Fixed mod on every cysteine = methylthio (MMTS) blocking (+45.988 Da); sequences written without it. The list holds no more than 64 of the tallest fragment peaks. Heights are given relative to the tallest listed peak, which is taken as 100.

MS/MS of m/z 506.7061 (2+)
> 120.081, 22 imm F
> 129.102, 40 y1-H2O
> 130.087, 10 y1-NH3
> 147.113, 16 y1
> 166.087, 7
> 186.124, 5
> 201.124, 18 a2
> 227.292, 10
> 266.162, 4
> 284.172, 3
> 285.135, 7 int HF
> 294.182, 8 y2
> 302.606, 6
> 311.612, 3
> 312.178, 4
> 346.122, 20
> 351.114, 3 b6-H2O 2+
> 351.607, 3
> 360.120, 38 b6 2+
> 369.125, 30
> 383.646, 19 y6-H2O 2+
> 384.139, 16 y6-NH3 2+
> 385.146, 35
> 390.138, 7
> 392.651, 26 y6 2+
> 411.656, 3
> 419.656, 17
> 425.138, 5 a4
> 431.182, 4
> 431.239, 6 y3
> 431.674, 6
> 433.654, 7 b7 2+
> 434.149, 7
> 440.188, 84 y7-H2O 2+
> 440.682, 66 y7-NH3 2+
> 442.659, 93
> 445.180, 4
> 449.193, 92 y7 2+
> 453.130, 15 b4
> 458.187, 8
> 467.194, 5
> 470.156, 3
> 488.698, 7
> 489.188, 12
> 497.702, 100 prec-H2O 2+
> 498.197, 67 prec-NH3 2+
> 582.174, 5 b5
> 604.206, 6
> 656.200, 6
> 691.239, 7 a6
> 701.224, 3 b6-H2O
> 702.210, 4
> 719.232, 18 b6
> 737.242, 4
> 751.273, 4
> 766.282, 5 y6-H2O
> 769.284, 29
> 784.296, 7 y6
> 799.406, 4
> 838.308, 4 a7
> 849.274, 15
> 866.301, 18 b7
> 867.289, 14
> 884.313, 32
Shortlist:
1. DLGEEHFK and a calcium ion in place of two protons (+37.947 Da), position not fixed by the fragments, strong, 90%
Taxon: Bos taurus

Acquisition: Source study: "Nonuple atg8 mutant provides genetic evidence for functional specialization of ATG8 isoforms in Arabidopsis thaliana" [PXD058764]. The sample was sourced from Arabidopsis thaliana. Recorded for this sample: strain: Col-0; material: seedlings, 7-day-old; extract: streptavidin pull-down of biotinylated proteins, on-bead trypsin digest. The digesting enzyme was trypsin. Tandem mass spectra were obtained on Orbitrap Exploris 480 by means of HCD fragmentation.